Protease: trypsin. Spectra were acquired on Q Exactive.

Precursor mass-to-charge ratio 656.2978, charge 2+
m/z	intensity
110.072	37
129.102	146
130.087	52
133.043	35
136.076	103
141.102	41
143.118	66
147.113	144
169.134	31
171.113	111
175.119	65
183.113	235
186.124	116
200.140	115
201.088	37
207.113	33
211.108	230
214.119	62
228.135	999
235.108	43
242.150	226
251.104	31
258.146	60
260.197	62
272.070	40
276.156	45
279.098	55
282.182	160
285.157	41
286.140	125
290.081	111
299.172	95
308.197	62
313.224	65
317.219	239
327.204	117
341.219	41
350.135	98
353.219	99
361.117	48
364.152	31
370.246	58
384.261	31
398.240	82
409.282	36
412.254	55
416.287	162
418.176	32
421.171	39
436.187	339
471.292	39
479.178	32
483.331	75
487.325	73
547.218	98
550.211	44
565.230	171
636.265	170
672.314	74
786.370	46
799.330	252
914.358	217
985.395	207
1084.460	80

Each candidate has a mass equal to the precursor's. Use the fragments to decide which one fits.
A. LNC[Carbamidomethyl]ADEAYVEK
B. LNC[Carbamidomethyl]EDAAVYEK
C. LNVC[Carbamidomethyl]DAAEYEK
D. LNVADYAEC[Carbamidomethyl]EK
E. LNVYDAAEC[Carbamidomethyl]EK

Answer: D
In terms of matched b and y ions, the counts are 4 for A, 4 for B, 6 for C, 12 for D and 9 for E.

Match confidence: 0.99
Fragment matches:
- y1, 147.11
- y2, 276.16
- y3, 436.19
- y4, 565.23
- y5, 636.27
- y6, 799.33
- y7, 914.36
- y8, 985.40
- y9, 1084.46
- b2, 228.14
- b3, 327.20
- b4, 398.24
- y1-18, 129.10
- y1-17, 130.09
- y2-18, 258.15
- y3-18, 418.18
- y4-18, 547.22
- b2-17, 211.11
- a2, 200.14
- a4, 370.25
- internal-VA-28, 143.12
- internal-VA, 171.11
- internal-NV-28, 186.12
- internal-AE, 201.09
- internal-YA-28, 207.11
- internal-NV, 214.12
- internal-YA, 235.11
- internal-DY-28, 251.10
- internal-EC[Carbamidomethyl]-18, 272.07
- internal-DY, 279.10
- internal-NVA, 285.16
- internal-VAD, 286.14
- internal-EC[Carbamidomethyl], 290.08
- internal-ADY, 350.14
- internal-AEC[Carbamidomethyl], 361.12
- internal-YAE, 364.15
- internal-ADYA, 421.17
- internal-DYAE, 479.18
- imm C(cam), 133.04
- imm Y, 136.08